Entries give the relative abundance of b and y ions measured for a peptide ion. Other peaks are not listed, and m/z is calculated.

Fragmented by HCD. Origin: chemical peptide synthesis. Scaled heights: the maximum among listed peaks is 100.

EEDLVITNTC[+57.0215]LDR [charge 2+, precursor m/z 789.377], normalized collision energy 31
175.119|10 (y_1)
259.092|5 (b_2)
290.146|2 (y_2)
374.119|24 (b_3)
403.230|2 (y_3)
487.203|16 (b_4)
563.261|4 (y_4)
586.272|9 (b_5)
664.308|6 (y_5)
778.351|15 (y_6)
879.399|64 (y_7)
992.483|100 (y_8)
1091.551|34 (y_9)
1204.635|5 (y_10)
1319.662|6 (y_11)

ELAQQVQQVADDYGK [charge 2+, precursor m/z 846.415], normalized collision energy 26
147.113|6 (y_1)
204.134|34 (y_2)
243.134|28 (b_2)
314.171|12 (b_3)
367.198|31 (y_3)
384.182|1 (y_7^2)
442.230|19 (b_4)
482.225|31 (y_4)
512.241|2 (y_9^2)
561.775|2 (y_10^2)
570.288|26 (b_5)
597.251|41 (y_5)
625.804|9 (y_11^2)
668.289|99 (y_6)
669.357|22 (b_6)
689.833|17 (y_12^2)
725.352|19 (y_13^2)
767.357|51 (y_7)
781.894|2 (y_14^2)
797.415|12 (b_7)
895.416|47 (y_8)
925.474|7 (b_8)
1023.474|100 (y_9)
1095.579|5 (b_10)
1122.543|91 (y_10)
1210.606|2 (b_11)
1250.601|57 (y_11)
1325.633|3 (b_12)
1378.660|13 (y_12)
1449.697|16 (y_13)

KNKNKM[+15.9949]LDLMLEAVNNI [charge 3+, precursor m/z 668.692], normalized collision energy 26
132.102|10 (y_1)
246.145|17 (y_2)
360.188|10 (y_3)
459.256|2 (y_4)
494.766|2 (b_8^2)
530.293|2 (y_5)
551.308|4 (b_9^2)
616.828|12 (b_10^2)
659.336|3 (y_6)
673.370|19 (b_11^2)
737.891|41 (b_12^2)
760.413|2 (b_6)
773.410|100 (b_13^2)
822.944|60 (b_14^2)
879.966|36 (b_15^2)
881.466|2 (y_15^2)
936.987|21 (b_16^2)
938.487|10 (y_16^2)